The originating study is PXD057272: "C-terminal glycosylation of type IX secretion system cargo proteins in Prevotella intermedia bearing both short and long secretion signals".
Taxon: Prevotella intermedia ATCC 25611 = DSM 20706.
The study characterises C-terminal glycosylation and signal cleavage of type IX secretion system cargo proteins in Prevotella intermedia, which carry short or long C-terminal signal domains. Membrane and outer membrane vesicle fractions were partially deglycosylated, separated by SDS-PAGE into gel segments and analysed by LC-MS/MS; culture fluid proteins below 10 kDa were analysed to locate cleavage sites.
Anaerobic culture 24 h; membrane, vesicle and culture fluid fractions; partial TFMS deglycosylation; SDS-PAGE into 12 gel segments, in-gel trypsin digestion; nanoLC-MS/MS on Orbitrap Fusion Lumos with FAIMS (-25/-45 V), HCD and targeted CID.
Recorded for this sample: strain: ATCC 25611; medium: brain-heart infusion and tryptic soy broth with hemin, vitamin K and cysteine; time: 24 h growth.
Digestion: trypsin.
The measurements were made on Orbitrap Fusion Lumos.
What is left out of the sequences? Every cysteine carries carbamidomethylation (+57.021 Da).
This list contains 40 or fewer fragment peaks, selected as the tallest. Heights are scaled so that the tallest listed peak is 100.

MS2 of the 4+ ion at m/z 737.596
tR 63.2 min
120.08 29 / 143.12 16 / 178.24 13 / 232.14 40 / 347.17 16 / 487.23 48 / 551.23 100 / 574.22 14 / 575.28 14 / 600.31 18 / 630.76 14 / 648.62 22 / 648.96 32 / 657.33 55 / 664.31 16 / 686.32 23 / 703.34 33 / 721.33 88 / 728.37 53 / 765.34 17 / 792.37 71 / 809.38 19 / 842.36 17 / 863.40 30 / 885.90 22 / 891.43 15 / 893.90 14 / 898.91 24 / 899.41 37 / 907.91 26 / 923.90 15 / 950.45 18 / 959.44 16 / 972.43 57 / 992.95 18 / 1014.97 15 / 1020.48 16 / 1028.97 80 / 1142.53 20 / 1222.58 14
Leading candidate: unknown
Precursor neutral mass: 2946.355 Da